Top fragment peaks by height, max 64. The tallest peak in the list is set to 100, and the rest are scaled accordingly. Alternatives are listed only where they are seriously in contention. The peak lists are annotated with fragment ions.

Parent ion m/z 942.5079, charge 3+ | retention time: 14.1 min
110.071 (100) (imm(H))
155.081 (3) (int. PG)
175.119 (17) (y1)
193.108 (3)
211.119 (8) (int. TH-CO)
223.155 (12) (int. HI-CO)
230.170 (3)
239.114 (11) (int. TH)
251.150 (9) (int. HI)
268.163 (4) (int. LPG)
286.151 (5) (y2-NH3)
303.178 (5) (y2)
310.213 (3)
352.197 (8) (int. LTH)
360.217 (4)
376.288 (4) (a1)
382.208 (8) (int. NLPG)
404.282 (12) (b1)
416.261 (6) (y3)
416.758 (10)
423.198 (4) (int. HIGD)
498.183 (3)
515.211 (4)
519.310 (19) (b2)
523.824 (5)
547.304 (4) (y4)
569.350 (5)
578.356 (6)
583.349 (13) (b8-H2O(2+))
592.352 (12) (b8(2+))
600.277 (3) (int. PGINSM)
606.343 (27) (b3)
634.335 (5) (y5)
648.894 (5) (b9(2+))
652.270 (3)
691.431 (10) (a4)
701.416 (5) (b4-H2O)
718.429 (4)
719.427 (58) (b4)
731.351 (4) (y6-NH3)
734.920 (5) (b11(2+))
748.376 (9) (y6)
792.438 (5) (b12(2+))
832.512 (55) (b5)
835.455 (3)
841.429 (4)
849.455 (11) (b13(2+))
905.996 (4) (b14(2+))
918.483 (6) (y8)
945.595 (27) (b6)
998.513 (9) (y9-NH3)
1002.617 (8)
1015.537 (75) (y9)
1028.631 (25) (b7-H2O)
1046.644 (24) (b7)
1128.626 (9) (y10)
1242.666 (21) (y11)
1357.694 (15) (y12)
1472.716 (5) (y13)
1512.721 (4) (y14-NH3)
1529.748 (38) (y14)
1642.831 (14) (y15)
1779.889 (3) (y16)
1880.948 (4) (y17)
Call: [TMTpro]-VDSILLTHIGDDNLPGINSMLQR
ID confidence: near certain
Modifications: a TMTpro tag on the N-terminus | Formula: C116[13C]7H206N32[15N]2O39S | Calculated monoisotopic mass: 2824.5078 Da | Error: -2.1 ppm | Source protein: Microtubule-associated protein 1B (MAP1B, P46821) | Observed mass: 2824.502 Da

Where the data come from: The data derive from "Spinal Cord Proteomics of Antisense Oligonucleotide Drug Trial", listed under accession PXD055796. The sample comes from Homo sapiens. Sample details: run type: fraction series; material: spinal cord tissue; extract: high-pH reversed-phase peptide fraction; fraction: 06. The digest was prepared with trypsin. Instrument: Orbitrap Astral, HCD.